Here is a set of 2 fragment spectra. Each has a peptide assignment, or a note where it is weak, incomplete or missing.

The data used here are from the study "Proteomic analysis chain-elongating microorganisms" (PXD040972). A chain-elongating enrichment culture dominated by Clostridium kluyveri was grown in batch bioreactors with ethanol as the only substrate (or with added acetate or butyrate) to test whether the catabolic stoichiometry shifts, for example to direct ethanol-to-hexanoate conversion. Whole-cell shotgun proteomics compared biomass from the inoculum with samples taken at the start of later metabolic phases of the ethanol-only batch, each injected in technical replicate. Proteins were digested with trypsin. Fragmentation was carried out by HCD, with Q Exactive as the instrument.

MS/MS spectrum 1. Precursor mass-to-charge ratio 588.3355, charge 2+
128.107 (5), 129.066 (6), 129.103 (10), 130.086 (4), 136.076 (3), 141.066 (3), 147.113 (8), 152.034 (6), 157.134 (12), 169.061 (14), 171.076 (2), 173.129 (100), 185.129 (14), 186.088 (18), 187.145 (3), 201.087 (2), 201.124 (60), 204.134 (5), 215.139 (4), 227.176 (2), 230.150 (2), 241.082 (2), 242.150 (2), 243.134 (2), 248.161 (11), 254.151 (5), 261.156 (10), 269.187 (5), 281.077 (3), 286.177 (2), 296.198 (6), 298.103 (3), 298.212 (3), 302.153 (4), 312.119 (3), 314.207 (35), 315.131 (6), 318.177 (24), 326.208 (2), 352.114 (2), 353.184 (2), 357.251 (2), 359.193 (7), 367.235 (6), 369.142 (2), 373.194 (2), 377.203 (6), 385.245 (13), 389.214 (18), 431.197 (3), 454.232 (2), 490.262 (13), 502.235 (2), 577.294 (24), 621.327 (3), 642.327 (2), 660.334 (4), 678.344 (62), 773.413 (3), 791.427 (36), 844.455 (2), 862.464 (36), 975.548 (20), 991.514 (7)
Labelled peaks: 129.066 internal AG | 129.103 y1-H2O | 130.086 y1-NH3 | 147.113 y1 | 157.134 internal LA-CO | 173.129 a2 | 185.129 internal LA | 186.088 internal AGG | 201.124 b2 | 204.134 y2 | 227.176 internal IL | 261.156 y3 | 296.198 b3-H2O | 298.212 internal ILA | 314.207 b3 | 357.251 a4 | 359.193 internal AISS | 367.235 b4-H2O | 385.245 b4 | 660.334 y8-H2O | 678.344 y8 | 773.413 y9-H2O | 791.427 y9 | 844.455 y10-H2O | 862.464 y10 | 975.548 y11
Putative peptide: SILAISSTAAGGK
Probability: 75%

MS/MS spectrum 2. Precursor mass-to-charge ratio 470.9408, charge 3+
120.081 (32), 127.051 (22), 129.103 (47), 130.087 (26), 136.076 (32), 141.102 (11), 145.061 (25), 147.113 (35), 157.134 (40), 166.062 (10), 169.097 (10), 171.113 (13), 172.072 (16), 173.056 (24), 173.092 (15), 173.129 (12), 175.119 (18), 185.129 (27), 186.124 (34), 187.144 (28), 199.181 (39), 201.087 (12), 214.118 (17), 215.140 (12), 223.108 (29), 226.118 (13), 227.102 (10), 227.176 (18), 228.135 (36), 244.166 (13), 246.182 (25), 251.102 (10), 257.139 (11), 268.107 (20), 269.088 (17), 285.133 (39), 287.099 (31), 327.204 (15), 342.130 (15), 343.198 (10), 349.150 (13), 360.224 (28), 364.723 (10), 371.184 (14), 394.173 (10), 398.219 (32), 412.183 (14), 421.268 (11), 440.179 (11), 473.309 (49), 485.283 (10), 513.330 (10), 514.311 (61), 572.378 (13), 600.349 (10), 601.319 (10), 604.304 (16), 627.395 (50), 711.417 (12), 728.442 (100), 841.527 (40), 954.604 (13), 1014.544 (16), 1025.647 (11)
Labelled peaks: 129.103 y1-H2O | 130.087 y1-NH3 | 145.061 a2 | 147.113 y1 | 173.056 b2 | 244.166 y2 | 269.088 b3-H2O | 287.099 b3 | 364.723 y6(2+) | 421.268 y7(2+) | 440.179 b5-NH3 | 485.283 internal TLNR | 513.330 y9(2+) | 514.311 y4 | 627.395 y5 | 711.417 y6-NH3 | 728.442 y6 | 841.527 y7 | 954.604 y8 | 1025.647 y9
Putative peptide: DGNVALITLNRPK
Probability: 75%